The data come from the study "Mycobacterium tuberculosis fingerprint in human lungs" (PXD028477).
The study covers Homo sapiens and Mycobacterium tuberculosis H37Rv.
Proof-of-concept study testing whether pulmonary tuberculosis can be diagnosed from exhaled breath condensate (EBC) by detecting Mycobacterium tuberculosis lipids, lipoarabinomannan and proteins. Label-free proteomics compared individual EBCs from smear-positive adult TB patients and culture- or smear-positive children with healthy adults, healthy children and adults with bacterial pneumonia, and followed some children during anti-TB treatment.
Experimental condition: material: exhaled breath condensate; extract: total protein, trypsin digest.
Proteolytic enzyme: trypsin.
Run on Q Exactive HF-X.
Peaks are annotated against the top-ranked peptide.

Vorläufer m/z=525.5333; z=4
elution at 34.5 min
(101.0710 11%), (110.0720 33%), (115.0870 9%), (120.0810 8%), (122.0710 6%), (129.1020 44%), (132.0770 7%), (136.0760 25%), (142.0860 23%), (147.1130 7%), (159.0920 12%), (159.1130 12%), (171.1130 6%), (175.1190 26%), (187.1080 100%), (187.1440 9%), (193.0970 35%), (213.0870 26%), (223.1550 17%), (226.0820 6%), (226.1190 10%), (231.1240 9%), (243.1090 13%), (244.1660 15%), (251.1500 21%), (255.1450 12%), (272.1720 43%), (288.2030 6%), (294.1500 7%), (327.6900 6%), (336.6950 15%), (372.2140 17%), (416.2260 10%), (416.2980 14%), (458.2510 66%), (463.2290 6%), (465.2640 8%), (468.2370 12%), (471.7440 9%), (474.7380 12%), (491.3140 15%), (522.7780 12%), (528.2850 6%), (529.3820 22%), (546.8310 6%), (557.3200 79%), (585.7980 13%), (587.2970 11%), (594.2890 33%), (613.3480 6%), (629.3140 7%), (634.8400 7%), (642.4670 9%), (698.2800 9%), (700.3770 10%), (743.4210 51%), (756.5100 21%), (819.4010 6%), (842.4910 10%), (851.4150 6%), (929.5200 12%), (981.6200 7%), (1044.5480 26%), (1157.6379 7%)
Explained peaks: 175.1190 (y1 +R); 272.1720 (y2 +P); 458.2510 (y3 +W); 557.3200 (y4 +V); 743.4210 (y5 +K(+58.01)); 372.2140 (y5^2); 842.4910 (y6 +V); 929.5200 (y7 +S); 465.2640 (y7^2); 1044.5480 (y8 +D); 522.7780 (y8^2); 1157.6379 (y9 +I); 587.2970 (b5); 294.1500 (b5^2); 700.3770 (b6 +L); 471.7440 (b8^2 +NQ); 528.2850 (b9^2 +I); 585.7980 (b10^2 +D); 629.3140 (b11^2 +S); 255.1450 (y2-NH3); 634.8400 (y10-NH3^2); 468.2370 (b4-H2O); 463.2290 (b8-NH3^2); 193.0970 (a2); 159.1130 (int. SV-CO); 187.1080 (int. SV); 243.1090 (int. NQ); 101.0710 (imm(Q)); 110.0720 (imm(H)); 136.0760 (imm(Y)); 159.0920 (imm(W))
Candidate: GYKHTLNQIDSVK(+58.01)VWPR (medium)